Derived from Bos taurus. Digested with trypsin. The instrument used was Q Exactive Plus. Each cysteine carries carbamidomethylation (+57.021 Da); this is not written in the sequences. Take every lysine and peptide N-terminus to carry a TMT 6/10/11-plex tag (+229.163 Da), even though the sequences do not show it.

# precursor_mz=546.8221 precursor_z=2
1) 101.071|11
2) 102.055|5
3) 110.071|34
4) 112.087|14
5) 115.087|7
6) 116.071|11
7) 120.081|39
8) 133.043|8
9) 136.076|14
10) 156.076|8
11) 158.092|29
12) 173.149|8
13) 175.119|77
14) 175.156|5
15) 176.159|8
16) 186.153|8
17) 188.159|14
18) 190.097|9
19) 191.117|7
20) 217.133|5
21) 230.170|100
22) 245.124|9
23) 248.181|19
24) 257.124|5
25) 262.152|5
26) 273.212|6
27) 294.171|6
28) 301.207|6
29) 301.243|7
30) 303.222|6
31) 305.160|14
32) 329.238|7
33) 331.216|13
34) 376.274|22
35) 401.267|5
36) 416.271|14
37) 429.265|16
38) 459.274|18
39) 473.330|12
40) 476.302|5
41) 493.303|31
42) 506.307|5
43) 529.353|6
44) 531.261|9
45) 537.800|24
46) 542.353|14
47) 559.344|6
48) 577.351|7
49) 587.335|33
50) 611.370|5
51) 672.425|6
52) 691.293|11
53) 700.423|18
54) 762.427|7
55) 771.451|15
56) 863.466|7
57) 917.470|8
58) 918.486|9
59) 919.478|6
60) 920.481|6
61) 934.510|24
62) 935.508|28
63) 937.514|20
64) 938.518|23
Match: TQQLAFR
Probability: 98%
Modified residues: only the fixed ones
Bonds covered: 6 of 6
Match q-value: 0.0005
Cleavage: one end was not made by the enzyme
Ions assigned: 101.071 is imm. Q, 112.087 is imm. R-NH3, 120.081 is imm. F, 158.092 is y1-NH3, 175.119 is y1, 230.170 is whole tag, 303.222 is a1, 305.160 is y2-NH3, 331.216 is b1, 459.274 is b2, 506.307 is y4, 559.344 is a3, 587.335 is b3, 672.425 is a4, 700.423 is b4, 762.427 is y6, 771.451 is b5